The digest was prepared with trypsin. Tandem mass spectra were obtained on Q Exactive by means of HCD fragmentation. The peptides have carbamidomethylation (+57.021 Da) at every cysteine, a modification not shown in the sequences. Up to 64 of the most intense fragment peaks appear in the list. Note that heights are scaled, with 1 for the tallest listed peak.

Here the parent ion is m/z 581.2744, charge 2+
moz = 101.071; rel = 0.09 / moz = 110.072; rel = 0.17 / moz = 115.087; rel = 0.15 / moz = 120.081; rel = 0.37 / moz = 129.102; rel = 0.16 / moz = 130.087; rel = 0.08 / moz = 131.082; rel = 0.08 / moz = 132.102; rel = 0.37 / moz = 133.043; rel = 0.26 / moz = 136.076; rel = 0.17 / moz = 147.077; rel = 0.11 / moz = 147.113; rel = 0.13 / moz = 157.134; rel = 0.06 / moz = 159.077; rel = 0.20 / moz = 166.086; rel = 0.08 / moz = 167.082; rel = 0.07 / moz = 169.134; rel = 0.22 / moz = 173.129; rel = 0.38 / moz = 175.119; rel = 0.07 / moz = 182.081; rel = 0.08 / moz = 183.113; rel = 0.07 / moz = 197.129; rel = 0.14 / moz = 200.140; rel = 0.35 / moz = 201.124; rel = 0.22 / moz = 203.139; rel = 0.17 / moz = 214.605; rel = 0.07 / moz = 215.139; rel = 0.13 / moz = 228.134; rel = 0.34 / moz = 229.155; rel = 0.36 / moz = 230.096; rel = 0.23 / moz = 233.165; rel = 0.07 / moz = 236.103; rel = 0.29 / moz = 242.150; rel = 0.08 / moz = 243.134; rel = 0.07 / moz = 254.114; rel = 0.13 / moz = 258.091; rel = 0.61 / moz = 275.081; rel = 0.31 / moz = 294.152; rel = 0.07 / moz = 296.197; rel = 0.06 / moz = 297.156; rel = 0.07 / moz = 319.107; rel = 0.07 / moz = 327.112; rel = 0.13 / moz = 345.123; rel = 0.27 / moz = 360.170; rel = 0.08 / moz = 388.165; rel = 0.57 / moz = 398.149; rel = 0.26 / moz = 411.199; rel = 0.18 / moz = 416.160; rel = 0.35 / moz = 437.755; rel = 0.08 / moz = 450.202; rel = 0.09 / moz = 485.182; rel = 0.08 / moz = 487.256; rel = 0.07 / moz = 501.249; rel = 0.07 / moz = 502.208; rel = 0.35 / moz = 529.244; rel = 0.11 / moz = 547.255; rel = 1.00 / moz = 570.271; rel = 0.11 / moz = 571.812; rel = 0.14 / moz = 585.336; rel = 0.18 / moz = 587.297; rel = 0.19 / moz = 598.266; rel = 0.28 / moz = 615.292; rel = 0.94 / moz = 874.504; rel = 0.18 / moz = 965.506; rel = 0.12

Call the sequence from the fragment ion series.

A neutral mass of 1160.534 Da follows from the precursor at m/z 581.2744 with charge 2+.

Here is the y series, read from the C-terminus and starting from water plus a proton (19.018):
y1 132.102: +113.084 = L/I
y2 203.139: +71.037 = A
y4 450.202: +247.063 = a gap that fits C(+57.02) + S (order open)
y5 547.255: +97.053 = P
The gap from the last y ion to the whole peptide (MH+) is 614.29, which corresponds to an open gap

b ladder as read from the N-terminus, with a proton (1.007) as the base:
b2 228.134: +227.127 = a gap that fits A + R, or L/I + N, or Q + V (order open)
b3 388.165: +160.031 = C(+57.02)
b4 502.208: +114.043 = N
b5 615.292: +113.084 = L/I

Result: <227.127>CNLP<247.063>AL, incomplete where a mass is shown. Each L may be isoleucine.

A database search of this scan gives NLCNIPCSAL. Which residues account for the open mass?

227.127 Da is NL, whose residues add up to 227.127.
247.063 Da is C[+57.0215]S, whose residues add up to 247.063.
The peptide's calculated mass is 1160.532 Da.

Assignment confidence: 99%
Fragment matches: y1 (132.10); y2 (203.14); y4 (450.20); y5 (547.26); b2 (228.13); b3 (388.17); b4 (502.21); b5 (615.29); y5-18 (529.24); b4-17 (485.18); b5-17 (598.27); a2 (200.14); a3 (360.17); a5 (587.30); internal CSA (319.11); internal PCS-18 (327.11); internal PCS (345.12); internal PCSA (416.16); internal LCNI (501.25); C(cam) immonium (133.04)